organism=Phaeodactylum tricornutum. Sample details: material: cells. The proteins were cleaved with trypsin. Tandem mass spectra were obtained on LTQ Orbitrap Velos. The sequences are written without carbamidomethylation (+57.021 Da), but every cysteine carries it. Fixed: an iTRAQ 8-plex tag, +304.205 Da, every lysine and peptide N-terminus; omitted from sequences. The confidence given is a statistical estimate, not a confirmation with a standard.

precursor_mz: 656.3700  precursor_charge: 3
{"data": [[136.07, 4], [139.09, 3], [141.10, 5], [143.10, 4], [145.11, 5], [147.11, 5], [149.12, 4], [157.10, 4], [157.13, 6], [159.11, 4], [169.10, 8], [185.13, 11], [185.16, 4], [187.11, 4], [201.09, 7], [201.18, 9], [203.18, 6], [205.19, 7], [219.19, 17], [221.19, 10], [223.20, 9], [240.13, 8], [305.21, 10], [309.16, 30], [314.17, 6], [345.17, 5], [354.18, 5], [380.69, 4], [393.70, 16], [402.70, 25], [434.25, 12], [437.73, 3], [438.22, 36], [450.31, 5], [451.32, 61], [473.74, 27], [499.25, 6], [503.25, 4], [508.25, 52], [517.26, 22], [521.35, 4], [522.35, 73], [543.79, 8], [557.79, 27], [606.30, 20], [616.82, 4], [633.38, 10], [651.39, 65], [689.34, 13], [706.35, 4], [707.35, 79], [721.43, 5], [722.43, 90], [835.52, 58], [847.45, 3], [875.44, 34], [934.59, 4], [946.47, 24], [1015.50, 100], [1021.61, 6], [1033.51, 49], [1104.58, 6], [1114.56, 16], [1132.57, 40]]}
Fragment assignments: [(451.32, "y1"), (522.35, "y2"), (651.39, "y3"), (722.43, "y4"), (835.52, "y5"), (934.59, "y6"), (1021.61, "y7"), (434.25, "b1"), (606.30, "b3"), (707.35, "b4"), (875.44, "b6"), (946.47, "b7"), (1033.51, "b8"), (1132.57, "b9"), (633.38, "y3-H2O"), (689.34, "b4-H2O"), (1015.50, "b8-H2O"), (1114.56, "b9-H2O"), (1104.58, "a9"), (141.10, "int(PA-CO)"), (157.13, "int(IA-CO)"), (159.11, "int(SV-CO)"), (169.10, "int(PA)"), (185.13, "int(IA)"), (187.11, "int(SV)"), (201.09, "int(AQ[+0.9840])"), (240.13, "int(PAA)"), (314.17, "int(IAQ[+0.9840])"), (305.21, "whole tag")]
Top candidate: EGDTPAASVIAQ[+0.9840]AK [99%]
Calculated mass: 1966.0832 Da
Precursor mass error: +2.5 ppm
Intensity explained: 68%
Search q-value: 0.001
Taxon: Phaeodactylum tricornutum
Measured neutral mass: 1966.088 Da
Order not shown by the fragments: G2-D3, P5-A6